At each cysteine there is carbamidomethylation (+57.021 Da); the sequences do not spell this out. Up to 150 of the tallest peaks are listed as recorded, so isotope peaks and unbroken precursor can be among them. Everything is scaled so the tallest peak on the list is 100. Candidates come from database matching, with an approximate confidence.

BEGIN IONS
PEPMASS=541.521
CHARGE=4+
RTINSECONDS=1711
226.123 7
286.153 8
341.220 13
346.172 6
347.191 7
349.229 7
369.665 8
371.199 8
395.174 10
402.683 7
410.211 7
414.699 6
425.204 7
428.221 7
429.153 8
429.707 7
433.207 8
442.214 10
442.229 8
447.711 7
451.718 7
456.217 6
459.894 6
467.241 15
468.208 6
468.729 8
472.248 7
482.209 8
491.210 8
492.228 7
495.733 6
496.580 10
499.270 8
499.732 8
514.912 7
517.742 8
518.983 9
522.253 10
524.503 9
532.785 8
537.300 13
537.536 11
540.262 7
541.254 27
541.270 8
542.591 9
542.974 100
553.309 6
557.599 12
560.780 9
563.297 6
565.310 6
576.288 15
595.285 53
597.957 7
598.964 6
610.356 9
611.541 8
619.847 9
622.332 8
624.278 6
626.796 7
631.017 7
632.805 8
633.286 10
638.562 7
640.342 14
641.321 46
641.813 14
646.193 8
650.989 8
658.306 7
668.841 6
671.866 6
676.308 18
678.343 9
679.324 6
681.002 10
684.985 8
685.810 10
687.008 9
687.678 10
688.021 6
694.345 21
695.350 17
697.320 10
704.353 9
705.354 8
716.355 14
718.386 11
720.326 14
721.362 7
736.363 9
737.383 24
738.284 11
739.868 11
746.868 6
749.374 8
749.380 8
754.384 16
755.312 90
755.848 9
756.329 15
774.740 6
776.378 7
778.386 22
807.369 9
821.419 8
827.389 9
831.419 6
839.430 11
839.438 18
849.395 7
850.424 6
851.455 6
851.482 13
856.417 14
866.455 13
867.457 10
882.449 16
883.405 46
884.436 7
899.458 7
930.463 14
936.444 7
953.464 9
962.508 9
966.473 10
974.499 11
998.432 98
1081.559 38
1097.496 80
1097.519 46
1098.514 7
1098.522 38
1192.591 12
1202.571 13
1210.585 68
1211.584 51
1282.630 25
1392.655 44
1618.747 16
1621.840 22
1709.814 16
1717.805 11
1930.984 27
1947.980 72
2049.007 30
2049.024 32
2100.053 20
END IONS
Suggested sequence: NTGRPLDQALVDKCEYQR
Conf.: very high
Mods: only the fixed ones; Share of listed intensity explained: 38%; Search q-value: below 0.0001; Taxon: Chryseobacterium nematophagum; Neutral mass: 2162.055 Da
Labelled peaks: 998.432 y7, 755.312 y5, 1097.496 y8, 1947.980 y16, 1210.585 y9, 595.285 y4, 1211.584 y9 M+1, 883.405 y6, 641.321 y10++, 1392.655 y11-NH3, 2049.024 y17, 882.449 b8, 754.384 b7, 1192.591 y9-H2O, 974.499 y16++, 1717.805 y14-NH3, 738.284 y5-NH3, 442.214 y6++, 953.464 b9, 736.363 b7-H2O, 622.332 b6-NH3, 433.207 b8-NH3++, 491.210 y7-NH3++, 632.805 y10-NH3++, 499.732 y7++, 468.729 b9-NH3++, 286.153 y2-NH3, 776.378 b14-NH3++, 936.444 b9-NH3

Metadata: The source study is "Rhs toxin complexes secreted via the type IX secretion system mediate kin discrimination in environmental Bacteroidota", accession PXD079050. Source species: Chryseobacterium nematophagum. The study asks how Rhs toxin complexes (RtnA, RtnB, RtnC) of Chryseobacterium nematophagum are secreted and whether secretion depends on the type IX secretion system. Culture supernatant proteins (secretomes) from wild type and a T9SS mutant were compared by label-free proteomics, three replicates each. Conditions of this sample: material: culture supernatant (secreted proteins); time: overnight culture; extract: TCA precipitation. enzyme=trypsin. Note that the instrument was timsTOF HT.